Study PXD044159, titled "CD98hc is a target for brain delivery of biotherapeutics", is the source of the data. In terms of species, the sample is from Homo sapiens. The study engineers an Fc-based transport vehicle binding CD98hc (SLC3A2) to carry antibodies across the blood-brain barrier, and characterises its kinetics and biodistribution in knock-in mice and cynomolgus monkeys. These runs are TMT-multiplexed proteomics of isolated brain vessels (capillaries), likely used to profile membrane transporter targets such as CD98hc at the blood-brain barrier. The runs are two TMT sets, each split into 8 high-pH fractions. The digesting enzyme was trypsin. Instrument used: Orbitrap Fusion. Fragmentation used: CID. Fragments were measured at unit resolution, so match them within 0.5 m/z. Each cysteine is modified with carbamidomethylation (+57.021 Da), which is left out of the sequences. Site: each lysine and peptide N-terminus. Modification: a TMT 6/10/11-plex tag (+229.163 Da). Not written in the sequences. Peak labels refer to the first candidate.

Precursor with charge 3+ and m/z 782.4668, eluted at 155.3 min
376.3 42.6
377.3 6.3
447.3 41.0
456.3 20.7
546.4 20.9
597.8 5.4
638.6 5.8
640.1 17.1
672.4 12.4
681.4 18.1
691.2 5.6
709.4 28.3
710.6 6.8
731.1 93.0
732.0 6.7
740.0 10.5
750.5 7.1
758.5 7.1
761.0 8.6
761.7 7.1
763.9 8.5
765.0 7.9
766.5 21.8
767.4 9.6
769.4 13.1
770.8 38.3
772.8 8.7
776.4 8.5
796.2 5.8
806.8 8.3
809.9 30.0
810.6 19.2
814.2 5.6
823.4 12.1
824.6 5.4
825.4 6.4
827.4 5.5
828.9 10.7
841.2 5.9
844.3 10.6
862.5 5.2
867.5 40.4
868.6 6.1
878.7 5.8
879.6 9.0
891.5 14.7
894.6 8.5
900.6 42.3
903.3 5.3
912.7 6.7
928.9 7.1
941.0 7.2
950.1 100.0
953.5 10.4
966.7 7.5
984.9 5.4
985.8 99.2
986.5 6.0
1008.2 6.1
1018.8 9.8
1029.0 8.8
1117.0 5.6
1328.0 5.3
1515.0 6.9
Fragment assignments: 376.3: y1 | 447.3: y2 | 546.4: y3 | 709.4: y4 | 867.5: y6 | 966.7: y7 | 456.3: b2 | 681.4: b5 | 640.1: b11²⁺ | 740.0: b13²⁺ | 900.6: b16²⁺ | 950.1: b17²⁺ | 985.8: b18²⁺ | 731.1: b13-H2O²⁺ | 809.9: b15-H2O²⁺ | 941.0: b17-H2O²⁺ | 750.5: a6 | 891.5: b16-H2O²⁺ or b7 | 377.3: y1 isotope | 710.6: y4 isotope | 868.6: y6 isotope
Candidate: LIPAGPITQGTTVSAYVAK
Probability correct: 99%
Molecular formula: C102[13C]8H183N23[15N]2O30; Error: +0.6 ppm; Explained intensity: 63%; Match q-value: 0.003; Taxon: Homo sapiens; Measured neutral mass: 2344.379 Da; Residues the ladder does not order: L1-I2, P3-G5, P6-T11, S14-A15